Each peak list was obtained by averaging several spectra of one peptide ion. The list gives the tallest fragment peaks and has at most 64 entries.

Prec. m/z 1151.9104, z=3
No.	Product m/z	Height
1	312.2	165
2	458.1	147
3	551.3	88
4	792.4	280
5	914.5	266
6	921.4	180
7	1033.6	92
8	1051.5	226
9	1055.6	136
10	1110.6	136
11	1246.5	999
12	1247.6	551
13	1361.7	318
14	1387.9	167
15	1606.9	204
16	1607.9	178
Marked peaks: y(2) = 312.2 | b(8)++ = 458.1 | y(5) = 792.4 | b(8) = 914.5 | y(6) = 921.4 | y(7)-NH3 = 1033.6 | b(10) = 1110.6 | y(9) = 1246.5 | y(9) iso1 = 1247.6 | b(14) = 1606.9 | b(14) iso1 = 1607.9
Sequence: GVNWTSIRPVYIYGPLNYNPVEEWFFHR [90%]
PTMs: none | Elemental formula: C166H229N41O41 | Calculated monoisotopic mass: 3452.7095 Da | Cleavages seen: 7 of 27 | Residues whose order the peaks leave open: G1-R8, P9-V10, Y11-G14, P15-N19, P20-E22, W24-F26, H27-R28

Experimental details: Source organism: Zea mays. Fragmentation technique: HCD. Fragment m/z values are accurate only to about 0.5.